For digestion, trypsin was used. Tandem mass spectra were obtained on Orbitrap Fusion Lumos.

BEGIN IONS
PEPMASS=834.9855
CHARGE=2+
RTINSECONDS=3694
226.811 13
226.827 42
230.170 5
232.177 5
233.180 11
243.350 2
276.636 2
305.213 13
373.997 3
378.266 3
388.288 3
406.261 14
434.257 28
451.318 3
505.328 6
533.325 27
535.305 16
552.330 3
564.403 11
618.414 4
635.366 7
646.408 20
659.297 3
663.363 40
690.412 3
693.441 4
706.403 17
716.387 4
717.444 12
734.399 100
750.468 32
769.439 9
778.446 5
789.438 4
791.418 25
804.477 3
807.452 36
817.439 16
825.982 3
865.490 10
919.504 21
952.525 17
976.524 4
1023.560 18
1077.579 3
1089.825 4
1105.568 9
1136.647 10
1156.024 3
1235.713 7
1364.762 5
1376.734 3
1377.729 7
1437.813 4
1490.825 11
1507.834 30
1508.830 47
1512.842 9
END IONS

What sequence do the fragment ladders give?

The precursor m/z of 834.9855 at charge 2+ translates to a neutral mass of 1667.956 Da.

y series, C-terminal residue first, counted from water plus a proton (19.018):
y2 564.403: +545.385 = maybe K(+304.21) + L/I; order not shown
y3 693.441: +129.038 = E
y4 750.468: +57.027 = G
y5 865.490: +115.022 = tentatively D
y6 952.525: +87.035 = S
y7 1023.560: +71.035 = A
y8 1136.647: +113.087 = L/I
y9 1235.713: +99.066 = V
Gap from the last y ion to MH+: 433.25 = E with the terminal +304.21

The b series goes from the N-terminus, and its starting value is a proton (1.007):
b1 434.257: +433.250 = E with the terminal +304.21
b2 533.325: +99.068 = V
b3 646.408: +113.083 = L/I
b4 717.444: +71.036 = A
b5 804.477: +87.033 = S
b6 919.504: +115.027 = tentatively D
b7 976.524: +57.020 = G
b8 1105.568: +129.044 = E
Delta (MH+ - H2O - last b): 545.39 = maybe K(+304.21) + L/I; order not shown

So far the sequence reads [TMTpro]-EVLAS[115.027]GE[545.385], with masses in place of the unread parts. I and L are not distinguished.

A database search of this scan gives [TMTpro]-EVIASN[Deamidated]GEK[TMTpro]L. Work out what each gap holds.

Gap 115.027 -> N[Deamidated] (115.027)
Gap 545.385 -> K[TMTpro]L (545.386)
Its calculated mass is 1667.959 Da, and the precursor gives 1667.956.

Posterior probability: 0.99
Fragment assignments:
y2+: 564.403
y3+: 693.441
y4+: 750.468
y5+: 865.490
y6+: 952.525
y7+: 1023.560
y8+: 1136.647
y9+: 1235.713
b1+: 434.257
b2+: 533.325
b3+: 646.408
b4+: 717.444
b5+: 804.477
b6+: 919.504
b7+: 976.524
b8+: 1105.568
b9++: 769.439
a1+: 406.261
a2+: 505.328
a3+: 618.414
a8+: 1077.579
parent-H2O++: 825.982
int N[Deamidated]GEK[TMTpro]: 734.399
whole tag: 305.213